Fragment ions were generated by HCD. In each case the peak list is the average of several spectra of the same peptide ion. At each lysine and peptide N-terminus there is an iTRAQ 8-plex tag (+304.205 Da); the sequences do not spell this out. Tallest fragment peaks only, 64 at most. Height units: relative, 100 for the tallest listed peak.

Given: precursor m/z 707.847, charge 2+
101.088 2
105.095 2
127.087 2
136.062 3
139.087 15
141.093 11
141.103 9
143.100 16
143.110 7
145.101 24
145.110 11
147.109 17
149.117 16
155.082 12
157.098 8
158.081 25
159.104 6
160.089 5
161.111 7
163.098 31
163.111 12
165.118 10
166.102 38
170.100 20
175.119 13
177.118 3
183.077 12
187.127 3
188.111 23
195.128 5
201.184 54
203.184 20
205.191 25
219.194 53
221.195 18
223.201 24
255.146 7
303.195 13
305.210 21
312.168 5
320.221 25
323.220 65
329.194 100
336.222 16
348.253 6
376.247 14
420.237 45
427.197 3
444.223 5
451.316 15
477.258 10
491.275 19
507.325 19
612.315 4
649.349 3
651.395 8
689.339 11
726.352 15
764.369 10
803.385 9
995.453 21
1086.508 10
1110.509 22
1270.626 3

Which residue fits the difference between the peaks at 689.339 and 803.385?
The difference is 114.046, which corresponds to asparagine (N), residue mass 114.043.

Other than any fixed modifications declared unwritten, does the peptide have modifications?
Yes: deamidation on N8.

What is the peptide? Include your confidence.
DGPDNPAN[Deamidated]GPR
P(correct): 0.99
Next best: none found

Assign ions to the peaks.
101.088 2 ?
105.095 2 ?
127.087 2 ?
136.062 3 ?
139.087 15 ?
141.093 11 ?
141.103 9 ?
143.100 16 ?
143.110 7 ?
145.101 24 ?
145.110 11 ?
147.109 17 ?
149.117 16 ?
155.082 12 ?
157.098 8 ?
158.081 25 ?
159.104 6 ?
160.089 5 ?
161.111 7 ?
163.098 31 ?
163.111 12 ?
165.118 10 ?
166.102 38 ?
170.100 20 ?
175.119 13 y1
177.118 3 ?
183.077 12 ?
187.127 3 ?
188.111 23 ?
195.128 5 ?
201.184 54 ?
203.184 20 ?
205.191 25 ?
219.194 53 ?
221.195 18 ?
223.201 24 ?
255.146 7 y2-NH3
303.195 13 ?
305.210 21 cleaved tag
312.168 5 y3-NH3
320.221 25 ?
323.220 65 ?
329.194 100 y3
336.222 16 ?
348.253 6 ?
376.247 14 ?
420.237 45 b1
427.197 3 y4-NH3
444.223 5 y4
451.316 15 ?
477.258 10 b2
491.275 19 ?
507.325 19 ?
612.315 4 y6
649.349 3 ?
651.395 8 ?
689.339 11 b4
726.352 15 y7
764.369 10 ?
803.385 9 b5
995.453 21 y10
1086.508 10 b8
1110.509 22 ?
1270.626 3 ?

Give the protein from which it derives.
Membrane protein insertase YidC (yidC, P25714), residues 118 to 128.

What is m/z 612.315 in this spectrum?
The m/z 612.315 peak is y6, meaning the last 6 residues (PANGPR), charge 1+.

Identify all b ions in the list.
b1, b2, b4, b5 and b8.

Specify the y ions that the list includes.
y1, y3, y4, y6, y7 and y10.